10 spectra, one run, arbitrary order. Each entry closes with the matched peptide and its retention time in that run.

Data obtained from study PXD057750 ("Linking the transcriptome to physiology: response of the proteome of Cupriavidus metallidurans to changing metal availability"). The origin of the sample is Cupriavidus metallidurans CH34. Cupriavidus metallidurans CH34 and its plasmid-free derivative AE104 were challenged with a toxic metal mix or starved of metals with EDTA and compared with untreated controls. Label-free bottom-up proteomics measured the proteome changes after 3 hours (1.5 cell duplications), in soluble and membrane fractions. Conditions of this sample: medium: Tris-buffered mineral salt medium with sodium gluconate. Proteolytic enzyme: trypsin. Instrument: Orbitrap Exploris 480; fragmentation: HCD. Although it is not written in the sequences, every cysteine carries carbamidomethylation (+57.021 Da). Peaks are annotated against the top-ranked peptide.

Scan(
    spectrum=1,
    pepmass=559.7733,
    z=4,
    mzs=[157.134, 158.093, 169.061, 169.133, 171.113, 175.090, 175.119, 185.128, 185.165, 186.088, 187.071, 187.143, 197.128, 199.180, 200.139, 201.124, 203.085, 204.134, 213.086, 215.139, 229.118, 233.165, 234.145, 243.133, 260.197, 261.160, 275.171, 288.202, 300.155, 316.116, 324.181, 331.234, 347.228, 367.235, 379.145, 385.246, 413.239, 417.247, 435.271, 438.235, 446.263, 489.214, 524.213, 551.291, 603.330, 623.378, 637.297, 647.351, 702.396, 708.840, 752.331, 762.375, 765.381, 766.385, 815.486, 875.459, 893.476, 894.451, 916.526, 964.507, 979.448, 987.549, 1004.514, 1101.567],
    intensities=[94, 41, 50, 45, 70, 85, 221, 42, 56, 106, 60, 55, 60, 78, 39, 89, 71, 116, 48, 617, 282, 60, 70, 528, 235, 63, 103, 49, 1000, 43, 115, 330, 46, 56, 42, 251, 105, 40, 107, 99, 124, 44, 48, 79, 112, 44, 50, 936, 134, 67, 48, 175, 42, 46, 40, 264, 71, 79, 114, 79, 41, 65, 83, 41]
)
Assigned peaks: 204.134 y2 +GK, 275.171 y3 +A, 438.235 y4 +Y, 893.476 y8, 964.507 y9 +A, 1101.567 y10 +H, 551.291 y10++, 708.840 y13++ +DAE, 765.381 y14++ +I, 171.113 b2 +LG, 489.214 b5 +GTC, 762.375 y7-H2O, 875.459 y8-H2O, 200.139 a3
Possible peptides: {"LGGTCAFIDAEHALDVQYAGK": "firm"}
Recorded at 103.7 min

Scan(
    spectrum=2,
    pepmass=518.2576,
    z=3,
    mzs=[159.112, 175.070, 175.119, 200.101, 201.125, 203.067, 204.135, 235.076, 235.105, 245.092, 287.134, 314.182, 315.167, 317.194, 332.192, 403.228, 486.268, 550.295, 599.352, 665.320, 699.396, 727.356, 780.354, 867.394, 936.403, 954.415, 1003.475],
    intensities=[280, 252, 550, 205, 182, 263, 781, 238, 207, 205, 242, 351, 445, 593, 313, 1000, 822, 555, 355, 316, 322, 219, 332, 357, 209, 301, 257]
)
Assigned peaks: 204.135 y2 +GK, 332.192 y3 +Q, 403.228 y4 +A, 550.295 y5 +F, 665.320 y6 +D, 780.354 y7 +D, 867.394 y8 +S, 954.415 y9 +S, 486.268 b5, 599.352 b6 +L, 1003.475 b10, 314.182 y3-H2O, 315.167 y3-NH3, 936.403 y9-H2O, 175.070 internal-SS, 201.125 internal-LS, 203.067 internal-SD, 287.134 internal-TQG
Possible peptides: {"KATQGLSSDDFAQGK": "firm"}
Recorded at 30.9 min

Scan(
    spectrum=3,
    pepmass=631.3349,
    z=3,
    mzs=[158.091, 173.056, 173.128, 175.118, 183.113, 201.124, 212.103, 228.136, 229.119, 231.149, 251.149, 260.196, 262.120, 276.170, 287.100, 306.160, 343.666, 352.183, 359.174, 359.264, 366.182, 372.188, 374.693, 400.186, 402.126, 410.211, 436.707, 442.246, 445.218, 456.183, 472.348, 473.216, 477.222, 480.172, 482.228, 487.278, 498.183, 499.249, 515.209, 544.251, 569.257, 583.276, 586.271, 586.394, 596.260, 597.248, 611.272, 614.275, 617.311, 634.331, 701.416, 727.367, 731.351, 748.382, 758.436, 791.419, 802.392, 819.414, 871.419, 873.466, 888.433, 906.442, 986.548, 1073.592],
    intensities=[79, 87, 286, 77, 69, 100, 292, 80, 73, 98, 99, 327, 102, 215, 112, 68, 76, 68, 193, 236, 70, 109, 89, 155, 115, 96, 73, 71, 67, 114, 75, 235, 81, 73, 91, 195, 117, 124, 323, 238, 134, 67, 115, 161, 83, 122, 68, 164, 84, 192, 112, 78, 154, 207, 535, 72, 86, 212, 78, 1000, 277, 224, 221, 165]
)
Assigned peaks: 260.196 y2 +LK, 359.264 y3 +V, 472.348 y4 +L, 586.394 y5 +N, 701.416 y6 +D, 758.436 y7 +G, 873.466 y8 +D, 986.548 y9 +L, 1073.592 y10 +S, 276.170 b2 +KF, 634.331 b5 +PNF, 748.382 b6 +N, 374.693 b6++, 819.414 b7 +A, 410.211 b7++, 906.442 b8 +S, 617.311 b5-NH3, 731.351 b6-NH3, 366.182 b6-NH3++, 802.392 b7-NH3, 888.433 b8-H2O, 445.218 b8-NH3++, 791.419 a7, 173.056 internal-DG, 173.128 internal-SL-CO, 183.113 internal-SL-H2O, 201.124 internal-SL, 212.103 internal-PN, 228.136 internal-NL, 229.119 internal-LD, 262.120 internal-NF, 287.100 internal-GDN, 402.126 internal-DGDN, 473.216 internal-PNFN, 544.251 internal-PNFNA
Possible peptides: {"KFPNFNASLDGDNLVLK": "firm"}
Recorded at 105.3 min

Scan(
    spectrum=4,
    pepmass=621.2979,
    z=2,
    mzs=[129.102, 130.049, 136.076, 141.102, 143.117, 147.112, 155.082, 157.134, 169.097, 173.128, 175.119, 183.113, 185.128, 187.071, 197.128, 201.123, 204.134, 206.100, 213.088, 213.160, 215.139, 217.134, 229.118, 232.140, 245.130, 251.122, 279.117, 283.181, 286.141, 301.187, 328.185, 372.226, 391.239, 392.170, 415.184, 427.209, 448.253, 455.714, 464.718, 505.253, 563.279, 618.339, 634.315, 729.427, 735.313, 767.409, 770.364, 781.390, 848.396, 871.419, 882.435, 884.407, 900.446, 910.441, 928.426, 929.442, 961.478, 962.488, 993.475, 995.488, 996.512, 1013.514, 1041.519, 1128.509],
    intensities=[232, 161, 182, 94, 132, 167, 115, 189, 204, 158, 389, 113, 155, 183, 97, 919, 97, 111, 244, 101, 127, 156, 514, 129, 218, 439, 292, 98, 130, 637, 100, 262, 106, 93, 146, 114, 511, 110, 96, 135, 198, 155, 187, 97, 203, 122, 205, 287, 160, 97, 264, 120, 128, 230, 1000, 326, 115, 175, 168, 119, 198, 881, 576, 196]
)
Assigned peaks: 147.112 y1 +K, 391.239 y3 +PF, 448.253 y4 +G, 563.279 y5 +D, 634.315 y6 +A, 781.390 y7 +F, 882.435 y8 +T, 1128.509 y10 +DM, 229.118 b2 +ID, 129.102 y1-H2O, 201.123 a2
Possible peptides: {"IDMTFADGPFK": "firm"}
Recorded at 97.3 min

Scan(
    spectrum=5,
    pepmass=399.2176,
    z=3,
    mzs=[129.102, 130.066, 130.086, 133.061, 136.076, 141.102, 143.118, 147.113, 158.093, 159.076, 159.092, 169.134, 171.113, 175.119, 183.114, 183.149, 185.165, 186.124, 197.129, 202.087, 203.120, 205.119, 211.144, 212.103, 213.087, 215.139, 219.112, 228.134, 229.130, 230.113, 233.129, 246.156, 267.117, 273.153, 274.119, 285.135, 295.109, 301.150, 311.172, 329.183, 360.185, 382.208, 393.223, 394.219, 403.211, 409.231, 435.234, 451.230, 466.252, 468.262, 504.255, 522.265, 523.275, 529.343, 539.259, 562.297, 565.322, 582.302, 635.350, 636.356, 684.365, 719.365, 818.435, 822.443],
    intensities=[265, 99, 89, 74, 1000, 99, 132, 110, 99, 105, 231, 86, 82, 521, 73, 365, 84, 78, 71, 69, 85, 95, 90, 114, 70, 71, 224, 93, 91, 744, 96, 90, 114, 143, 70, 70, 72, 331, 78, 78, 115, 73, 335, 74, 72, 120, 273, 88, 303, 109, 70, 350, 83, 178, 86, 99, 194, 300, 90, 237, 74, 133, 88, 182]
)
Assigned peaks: 175.119 y1 +R, 409.231 y3 +PH, 205.119 y3++, 466.252 y4 +G, 565.322 y5 +V, 636.356 y6 +A, 822.443 y7 +W, 468.262 y8++ +I, 158.093 y1-NH3, 403.211 y7-NH3++, 233.129 a2, 228.134 internal-AVG, 136.076 Y immonium, 159.092 W immonium
Possible peptides: {"YPIWAVGPHR": "firm"}
Recorded at 66.8 min

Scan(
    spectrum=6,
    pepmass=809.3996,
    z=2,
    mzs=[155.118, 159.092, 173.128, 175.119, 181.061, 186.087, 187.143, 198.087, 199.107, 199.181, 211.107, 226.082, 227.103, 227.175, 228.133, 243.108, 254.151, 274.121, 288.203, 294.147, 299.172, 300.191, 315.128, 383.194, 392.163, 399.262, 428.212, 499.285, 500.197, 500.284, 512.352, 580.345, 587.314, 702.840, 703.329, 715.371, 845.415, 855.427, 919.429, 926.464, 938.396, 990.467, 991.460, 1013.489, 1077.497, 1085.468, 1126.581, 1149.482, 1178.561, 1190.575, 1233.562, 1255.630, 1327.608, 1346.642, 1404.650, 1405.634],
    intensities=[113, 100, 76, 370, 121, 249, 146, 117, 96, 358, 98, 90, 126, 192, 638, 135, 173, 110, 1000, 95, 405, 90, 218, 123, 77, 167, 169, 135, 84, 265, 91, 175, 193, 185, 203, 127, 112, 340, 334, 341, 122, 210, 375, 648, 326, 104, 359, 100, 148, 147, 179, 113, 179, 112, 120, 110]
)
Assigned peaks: 175.119 y1 +R, 288.203 y2 +I, 500.284 y4 +PD, 587.314 y5 +S, 715.371 y6 +Q, 919.429 y8 +GM[Oxidation], 990.467 y9 +A, 1077.497 y10 +S, 1190.575 y11 +L, 228.133 b2 +LN, 299.172 b3 +A, 428.212 b4 +E, 855.427 y8-CH4SO, 926.464 y9-CH4SO, 1126.581 y11-CH4SO, 1255.630 y12-CH4SO, 211.107 b2-NH3, 186.087 internal-NA, 315.128 internal-NAE
Possible peptides: {"LNAELSAGM[Oxidation]QSPDIR": "firm"}
Recorded at 54.8 min

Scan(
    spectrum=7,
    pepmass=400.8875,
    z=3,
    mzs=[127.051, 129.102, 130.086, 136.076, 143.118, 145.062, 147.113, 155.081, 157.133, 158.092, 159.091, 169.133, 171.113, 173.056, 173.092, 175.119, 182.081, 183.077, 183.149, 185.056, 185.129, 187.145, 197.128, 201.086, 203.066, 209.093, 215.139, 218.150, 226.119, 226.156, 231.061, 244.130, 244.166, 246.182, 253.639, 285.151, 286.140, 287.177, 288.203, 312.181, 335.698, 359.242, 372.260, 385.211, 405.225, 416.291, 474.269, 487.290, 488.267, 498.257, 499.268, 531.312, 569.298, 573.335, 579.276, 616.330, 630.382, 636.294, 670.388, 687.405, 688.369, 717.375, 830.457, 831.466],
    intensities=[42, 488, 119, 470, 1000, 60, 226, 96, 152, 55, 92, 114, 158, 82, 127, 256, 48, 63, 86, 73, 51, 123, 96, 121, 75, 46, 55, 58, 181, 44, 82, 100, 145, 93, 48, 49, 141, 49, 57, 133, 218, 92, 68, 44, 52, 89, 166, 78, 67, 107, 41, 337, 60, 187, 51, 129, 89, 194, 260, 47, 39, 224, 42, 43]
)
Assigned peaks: 147.113 y1 +K, 244.166 y2 +P, 372.260 y3 +K, 487.290 y4 +D, 616.330 y5 +E, 717.375 y6 +T, 830.457 y7 +L, 171.113 b2 +GL, 129.102 y1-H2O, 130.086 y1-NH3, 226.156 y2-H2O, 143.118 a2, 831.466 y7 13C
Possible peptides: {"GLEALTEDKPK": "firm"}
Recorded at 39.2 min

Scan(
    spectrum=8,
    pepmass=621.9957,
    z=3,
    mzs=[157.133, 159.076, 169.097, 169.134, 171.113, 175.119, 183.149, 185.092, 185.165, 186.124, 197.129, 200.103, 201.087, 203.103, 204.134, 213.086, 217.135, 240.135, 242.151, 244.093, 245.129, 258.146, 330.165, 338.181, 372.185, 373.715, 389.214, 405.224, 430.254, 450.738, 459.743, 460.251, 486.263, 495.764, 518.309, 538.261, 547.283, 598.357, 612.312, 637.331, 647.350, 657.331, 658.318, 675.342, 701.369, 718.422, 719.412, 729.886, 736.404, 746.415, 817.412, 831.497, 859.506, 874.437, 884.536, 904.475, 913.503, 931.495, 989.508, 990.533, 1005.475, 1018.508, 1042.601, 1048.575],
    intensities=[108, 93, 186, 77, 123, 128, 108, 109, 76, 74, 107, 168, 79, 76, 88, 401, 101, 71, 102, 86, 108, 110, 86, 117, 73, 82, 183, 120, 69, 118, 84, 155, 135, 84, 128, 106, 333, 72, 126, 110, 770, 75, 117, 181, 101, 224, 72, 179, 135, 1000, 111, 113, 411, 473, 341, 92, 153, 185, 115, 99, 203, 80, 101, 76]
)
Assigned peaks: 389.214 y3 +NQK, 460.251 y4 +A, 547.283 y5 +S, 675.342 y6 +Q, 817.412 y8 +AA, 874.437 y9 +G, 1005.475 y10 +M, 405.224 b4, 518.309 b5 +L, 647.350 b6 +E, 746.415 b7 +V, 373.715 b7++, 859.506 b8 +I, 430.254 b8++, 990.533 b9 +M, 258.146 y2-NH3, 372.185 y3-NH3, 657.331 y6-H2O, 658.318 y6-NH3, 718.422 a7, 159.076 internal-SA, 200.103 internal-AQ, 217.135 internal-IM-CO, 245.129 internal-IM
Possible peptides: {"HGPILEVIMGAAQSANQK": "firm"}
Recorded at 102.7 min

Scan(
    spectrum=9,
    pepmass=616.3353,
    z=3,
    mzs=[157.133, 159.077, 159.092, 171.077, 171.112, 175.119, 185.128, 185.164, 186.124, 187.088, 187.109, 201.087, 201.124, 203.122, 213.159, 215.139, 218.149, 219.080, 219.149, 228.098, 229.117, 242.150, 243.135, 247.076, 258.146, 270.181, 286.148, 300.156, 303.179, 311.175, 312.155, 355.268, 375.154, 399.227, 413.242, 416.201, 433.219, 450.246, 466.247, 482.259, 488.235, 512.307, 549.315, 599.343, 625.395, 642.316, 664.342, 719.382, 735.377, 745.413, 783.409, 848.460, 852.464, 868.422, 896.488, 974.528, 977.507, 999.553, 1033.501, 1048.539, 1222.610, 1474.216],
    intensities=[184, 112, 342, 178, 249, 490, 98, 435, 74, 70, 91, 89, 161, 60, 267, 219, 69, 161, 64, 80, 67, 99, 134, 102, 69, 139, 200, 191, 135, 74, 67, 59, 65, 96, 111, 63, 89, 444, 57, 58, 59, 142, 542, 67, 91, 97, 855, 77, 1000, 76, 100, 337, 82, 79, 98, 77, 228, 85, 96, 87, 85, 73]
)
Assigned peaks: 175.119 y1 +R, 303.179 y2 +Q, 450.246 y3 +F, 549.315 y4 +V, 664.342 y5 +D, 735.377 y6 +A, 848.460 y7 +I, 977.507 y8 +E, 1048.539 y9 +A, 1222.610 y11 +SS, 213.159 b2 +VL, 270.181 b3 +G, 512.307 b5 +IE, 625.395 b6 +L, 286.148 y2-NH3, 433.219 y3-NH3, 185.164 a2, 157.133 internal-IA-CO, 159.077 internal-SA, 171.112 internal-LG, 185.128 internal-IA, 201.087 internal-AE, 201.124 internal-LS, 215.139 internal-IE-CO, 243.135 internal-IE, 300.156 internal-GIE, 375.154 internal-SSAE, 399.227 internal-IADV, 413.242 internal-LGIE
Possible peptides: {"VLGIELSSAEIADVFQR": "firm"}
Recorded at 142.4 min

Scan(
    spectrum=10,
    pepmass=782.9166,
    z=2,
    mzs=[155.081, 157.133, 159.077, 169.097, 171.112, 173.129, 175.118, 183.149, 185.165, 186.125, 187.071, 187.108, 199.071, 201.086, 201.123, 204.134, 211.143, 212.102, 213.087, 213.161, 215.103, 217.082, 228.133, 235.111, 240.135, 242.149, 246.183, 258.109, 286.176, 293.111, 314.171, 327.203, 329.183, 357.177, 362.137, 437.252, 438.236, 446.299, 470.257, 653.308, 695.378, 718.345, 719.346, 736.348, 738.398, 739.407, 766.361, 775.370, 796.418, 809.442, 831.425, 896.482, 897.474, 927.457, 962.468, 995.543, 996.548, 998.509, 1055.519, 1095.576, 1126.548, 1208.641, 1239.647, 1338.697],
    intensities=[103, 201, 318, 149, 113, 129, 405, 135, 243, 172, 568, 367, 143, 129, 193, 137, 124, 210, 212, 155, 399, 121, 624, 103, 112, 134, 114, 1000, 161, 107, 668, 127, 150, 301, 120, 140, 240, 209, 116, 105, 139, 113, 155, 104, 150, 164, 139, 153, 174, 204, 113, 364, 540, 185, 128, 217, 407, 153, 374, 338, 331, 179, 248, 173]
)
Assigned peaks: 204.134 y2 +GK, 438.236 y4 +SF, 695.378 y7 +GTV, 796.418 y8 +T, 1095.576 y11 +AEV, 1208.641 y12 +L, 187.071 b2 +DA, 258.109 b3 +A, 357.177 b4 +V, 470.257 b5 +L, 186.125 y2-H2O, 187.108 y2-NH3, 159.077 a2, 329.183 a4, 242.149 internal-AAV, 314.171 internal-LAE
Possible peptides: {"DAAVLAEVTGTVSFGK": "firm"}
Recorded at 129.2 min